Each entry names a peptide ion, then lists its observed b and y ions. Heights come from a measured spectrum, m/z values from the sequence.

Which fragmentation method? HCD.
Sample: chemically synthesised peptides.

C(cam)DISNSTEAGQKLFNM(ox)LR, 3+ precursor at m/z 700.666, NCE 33
175.119/21% y(1)
276.065/100% b(2)
288.203/20% y(2)
389.149/21% b(3)
435.238/1% y(3)
476.181/4% b(4)
549.281/7% y(4)
561.808/2% y(9)^2
597.327/10% y(10)^2
661.848/4% y(11)^2
696.350/18% y(5)
712.372/9% y(12)^2
755.888/15% y(13)^2
809.434/19% y(6)
812.909/9% y(14)^2
856.425/39% y(15)^2
912.967/13% y(16)^2
937.529/11% y(7)
970.481/2% y(17)^2
1065.587/4% y(8)
1122.609/13% y(9)
1193.646/9% y(10)

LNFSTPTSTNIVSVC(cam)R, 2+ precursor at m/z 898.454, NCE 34
175.119/4% y(1)
228.134/46% b(2)
335.150/6% y(2)
375.203/9% b(3)
434.218/3% y(3)
462.235/1% b(4)
518.266/1% y(9)^2
521.250/16% y(4)
563.282/1% b(5)
617.316/4% y(11)^2
620.318/13% y(5)
660.335/1% b(6)
667.840/1% y(12)^2
733.403/4% y(6)
761.383/1% b(7)
847.445/7% y(7)
948.493/7% y(8)
1035.525/11% y(9)
1136.573/8% y(10)
1233.626/100% y(11)
1334.673/10% y(12)
1421.705/14% y(13)
1568.774/3% y(14)

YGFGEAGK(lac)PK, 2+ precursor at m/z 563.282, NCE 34
147.113/24% y(1)
221.092/39% b(2)
244.166/84% y(2)
368.160/5% b(3)
444.282/9% y(3)
453.240/4% y(8)^2
501.303/30% y(4)
572.340/55% y(5)
701.383/21% y(6)
758.404/100% y(7)
905.473/25% y(8)
962.494/44% y(9)

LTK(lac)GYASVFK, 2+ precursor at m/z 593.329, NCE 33
147.113/14% y(1)
215.139/13% b(2)
294.181/33% y(2)
393.250/9% y(3)
397.208/1% b(7)^2
415.255/2% b(3)
472.277/2% b(4)
480.282/16% y(4)
486.263/22% y(8)^2
520.277/3% b(9)^2
536.787/13% y(9)^2
551.319/20% y(5)
714.382/15% y(6)
771.404/100% y(7)
971.520/53% y(8)
1072.567/19% y(9)

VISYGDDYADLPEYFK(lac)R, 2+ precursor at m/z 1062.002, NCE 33
175.119/15% y(1)
213.160/15% b(2)
300.192/12% b(3)
375.235/6% y(2)
522.303/11% y(3)
685.367/17% y(4)
814.409/2% y(5)
911.462/100% y(6)
1024.546/55% y(7)
1139.573/30% y(8)
1210.610/29% y(9)
1373.674/18% y(10)
1488.701/13% y(11)
1603.728/7% y(12)
1660.749/18% y(13)
1823.812/5% y(14)
1910.844/6% y(15)